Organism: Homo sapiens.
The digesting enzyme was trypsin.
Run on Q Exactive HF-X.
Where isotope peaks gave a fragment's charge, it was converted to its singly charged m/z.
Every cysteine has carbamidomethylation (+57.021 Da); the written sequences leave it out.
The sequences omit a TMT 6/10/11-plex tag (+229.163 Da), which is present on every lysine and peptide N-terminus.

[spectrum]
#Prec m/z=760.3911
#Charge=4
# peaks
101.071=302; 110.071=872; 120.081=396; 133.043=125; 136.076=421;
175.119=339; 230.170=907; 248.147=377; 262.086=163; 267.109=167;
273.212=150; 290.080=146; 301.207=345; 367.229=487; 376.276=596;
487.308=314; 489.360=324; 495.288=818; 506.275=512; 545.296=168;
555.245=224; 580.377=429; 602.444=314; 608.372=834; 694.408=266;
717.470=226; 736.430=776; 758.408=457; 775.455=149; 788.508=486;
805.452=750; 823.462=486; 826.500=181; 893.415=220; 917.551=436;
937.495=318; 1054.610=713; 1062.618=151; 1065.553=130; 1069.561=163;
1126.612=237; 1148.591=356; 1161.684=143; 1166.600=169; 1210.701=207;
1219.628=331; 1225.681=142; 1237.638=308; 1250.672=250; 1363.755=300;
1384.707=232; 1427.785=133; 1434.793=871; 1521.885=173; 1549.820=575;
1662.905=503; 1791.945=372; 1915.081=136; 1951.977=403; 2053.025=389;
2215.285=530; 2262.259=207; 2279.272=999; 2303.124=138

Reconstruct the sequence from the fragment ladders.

The precursor appears at m/z 760.3911 with charge 4+; its neutral mass is 3037.535 Da.

y series from the C-terminal end, starting value H2O + H+ (19.018):
y1 175.119: +156.101 = R
y(n) 506.275: +331.156 = a gap of unknown composition
y(n) 893.415: +387.140 = a gap of unknown composition
y(n) 1250.672: +357.257 = K(+229.16)
y(n) 1363.755: +113.083 = L/I
y(n) 1434.793: +71.038 = A
y(n) 1549.820: +115.027 = D
y(n) 1662.905: +113.085 = L/I
y(n) 1791.945: +129.040 = E
y(n) 1951.977: +160.032 = C(+57.02)
y(n) 2053.025: +101.048 = T
y(n) 2303.124: +250.099 = maybe S + Y; order not shown
From the last y ion to the whole peptide (MH+): 735.42 = a gap of unknown composition

b-ion ladder, read starting at the N-terminus, from a single proton (1.007):
b1 367.229: +366.222 = H with the terminal +229.16
b2 495.288: +128.059 = Q
b3 608.372: +113.084 = L/I
b4 736.430: +128.058 = Q
b5 823.462: +87.032 = S

The complement of y 2053.025 lies 163.06 from b 823.462: Y

Combined: HQLQSYTCELDALK<387.140><331.156>R. These steps give only the mass of each gap. Leu and Ile weigh the same, so both are written L.

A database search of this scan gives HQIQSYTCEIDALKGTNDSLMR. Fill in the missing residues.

387.140: GTND, 387.139 by calculation
331.156: SLM, 331.157 by calculation
The peptide's calculated mass is 3037.537 Da.

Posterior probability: 99%
Ion assignments: 175.119: y1, 506.275: y4, 893.415: y8, 1250.672: y9, 1363.755: y10, 1434.793: y11, 1549.820: y12, 1662.905: y13, 1791.945: y14, 1951.977: y15, 2053.025: y16, 2303.124: y18, 367.229: b1, 495.288: b2, 248.147: b2++, 608.372: b3, 736.430: b4, 823.462: b5, 805.452: b5-H2O, 1069.561: b7-H2O, 580.377: a3, 262.086: int(TC), 290.080: int(CE), 101.071: imm Q, 110.071: imm H, 133.043: imm C(cam), 136.076: imm Y, 230.170: whole tag